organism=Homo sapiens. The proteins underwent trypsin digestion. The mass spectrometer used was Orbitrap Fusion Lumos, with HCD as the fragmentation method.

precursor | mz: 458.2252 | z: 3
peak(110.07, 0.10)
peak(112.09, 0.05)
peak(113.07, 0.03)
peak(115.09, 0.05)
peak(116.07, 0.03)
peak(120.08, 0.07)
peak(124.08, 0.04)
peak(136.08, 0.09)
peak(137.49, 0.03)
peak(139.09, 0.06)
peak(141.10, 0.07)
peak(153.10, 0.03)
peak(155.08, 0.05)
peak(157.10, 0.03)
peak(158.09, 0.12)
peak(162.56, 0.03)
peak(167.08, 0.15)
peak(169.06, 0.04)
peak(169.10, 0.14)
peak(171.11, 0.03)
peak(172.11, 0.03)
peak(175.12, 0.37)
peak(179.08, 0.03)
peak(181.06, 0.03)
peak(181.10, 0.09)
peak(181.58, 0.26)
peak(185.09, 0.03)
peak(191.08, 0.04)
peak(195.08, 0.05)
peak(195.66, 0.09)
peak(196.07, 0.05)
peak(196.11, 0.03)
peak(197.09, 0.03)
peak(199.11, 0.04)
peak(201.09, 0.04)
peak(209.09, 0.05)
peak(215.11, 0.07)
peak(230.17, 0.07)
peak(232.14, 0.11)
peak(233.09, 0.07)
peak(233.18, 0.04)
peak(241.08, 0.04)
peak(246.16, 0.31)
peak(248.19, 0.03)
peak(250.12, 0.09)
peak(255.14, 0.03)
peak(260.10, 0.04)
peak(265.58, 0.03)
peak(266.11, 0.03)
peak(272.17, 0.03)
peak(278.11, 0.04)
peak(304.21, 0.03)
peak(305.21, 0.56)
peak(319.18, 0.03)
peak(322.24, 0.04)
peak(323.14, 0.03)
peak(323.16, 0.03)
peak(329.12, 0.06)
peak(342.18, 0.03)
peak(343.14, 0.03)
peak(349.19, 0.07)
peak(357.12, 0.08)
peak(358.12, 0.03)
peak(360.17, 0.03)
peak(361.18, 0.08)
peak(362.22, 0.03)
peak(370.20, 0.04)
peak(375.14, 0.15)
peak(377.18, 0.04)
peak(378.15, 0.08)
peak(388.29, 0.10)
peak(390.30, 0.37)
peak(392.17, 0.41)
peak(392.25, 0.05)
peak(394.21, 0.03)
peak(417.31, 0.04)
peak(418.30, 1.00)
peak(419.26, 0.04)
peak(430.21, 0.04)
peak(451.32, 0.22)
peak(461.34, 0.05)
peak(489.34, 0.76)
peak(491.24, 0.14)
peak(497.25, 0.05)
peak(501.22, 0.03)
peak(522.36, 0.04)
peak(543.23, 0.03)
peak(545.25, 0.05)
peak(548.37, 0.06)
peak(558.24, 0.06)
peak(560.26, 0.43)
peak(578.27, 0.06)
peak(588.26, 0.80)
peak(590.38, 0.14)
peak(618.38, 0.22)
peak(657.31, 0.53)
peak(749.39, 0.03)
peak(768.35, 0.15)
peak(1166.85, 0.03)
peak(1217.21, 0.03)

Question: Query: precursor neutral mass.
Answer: Using (m/z − 1.00728) × 3, the mass is 1371.654 Da.

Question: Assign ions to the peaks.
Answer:
175.12 y1 +R
232.14 y2 +G
392.17 y3 +C(cam)
491.24 y4 +V
378.15 y6^2+ +PS(ph)
418.30 b1 +(tmtpro)-I
489.34 b2 +A
618.38 b3 +E
158.09 y1-NH3
215.11 y2-NH3
375.14 y3-NH3
560.26 y5-H3PO4
657.31 y6-H3PO4
390.30 a1
461.34 a2
590.38 a3
201.09 int(AE)
260.10 int(VC(cam))
112.09 immonium R-NH3
305.21 tag ion

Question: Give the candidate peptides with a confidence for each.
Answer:
#1 (tmtpro)-IAEPS(ph)VC(cam)GR (0.99)

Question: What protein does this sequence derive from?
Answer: DNA replication licensing factor MCM4 (MCM4, P33991), residues 322 to 330.

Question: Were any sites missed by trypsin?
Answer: Zero.

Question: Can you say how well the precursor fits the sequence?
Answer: Calc. m/z 458.2254, error -0.3 ppm.